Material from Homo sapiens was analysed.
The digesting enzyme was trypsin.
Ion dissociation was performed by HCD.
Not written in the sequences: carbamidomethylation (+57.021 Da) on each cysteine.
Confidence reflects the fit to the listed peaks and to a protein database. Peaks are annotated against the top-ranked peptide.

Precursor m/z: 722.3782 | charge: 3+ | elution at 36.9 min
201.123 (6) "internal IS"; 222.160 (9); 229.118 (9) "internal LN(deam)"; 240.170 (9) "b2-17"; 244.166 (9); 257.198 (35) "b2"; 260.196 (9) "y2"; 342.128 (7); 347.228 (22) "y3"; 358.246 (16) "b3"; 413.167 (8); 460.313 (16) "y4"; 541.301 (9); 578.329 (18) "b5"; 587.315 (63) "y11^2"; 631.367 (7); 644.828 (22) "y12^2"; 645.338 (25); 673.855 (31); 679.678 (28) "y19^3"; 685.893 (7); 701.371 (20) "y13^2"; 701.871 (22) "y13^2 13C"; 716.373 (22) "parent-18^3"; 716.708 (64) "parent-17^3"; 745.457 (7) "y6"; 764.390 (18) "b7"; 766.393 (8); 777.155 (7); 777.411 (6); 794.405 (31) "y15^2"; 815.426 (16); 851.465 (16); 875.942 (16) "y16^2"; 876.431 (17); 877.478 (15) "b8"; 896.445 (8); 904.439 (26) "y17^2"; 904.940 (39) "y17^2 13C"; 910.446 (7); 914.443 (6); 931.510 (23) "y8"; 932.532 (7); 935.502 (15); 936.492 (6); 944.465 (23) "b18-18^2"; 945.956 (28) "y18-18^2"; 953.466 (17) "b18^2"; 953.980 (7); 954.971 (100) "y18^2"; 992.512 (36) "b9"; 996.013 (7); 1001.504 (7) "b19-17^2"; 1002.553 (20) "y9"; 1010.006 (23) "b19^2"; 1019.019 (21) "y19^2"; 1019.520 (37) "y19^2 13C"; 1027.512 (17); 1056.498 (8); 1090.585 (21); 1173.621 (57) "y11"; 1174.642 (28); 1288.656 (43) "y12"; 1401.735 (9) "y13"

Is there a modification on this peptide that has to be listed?
Yes - deamidation on N9.

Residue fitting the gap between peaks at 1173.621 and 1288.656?
It works out to 115.035, which fits asparagine (N) with deamidation (residue mass 115.027).

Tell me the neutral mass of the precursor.
That works out to 2164.113 Da: (m/z − 1.00728) × 3.

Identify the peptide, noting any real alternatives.
1. KKTGYGELN(deam)GNAGEREISLK [0.99]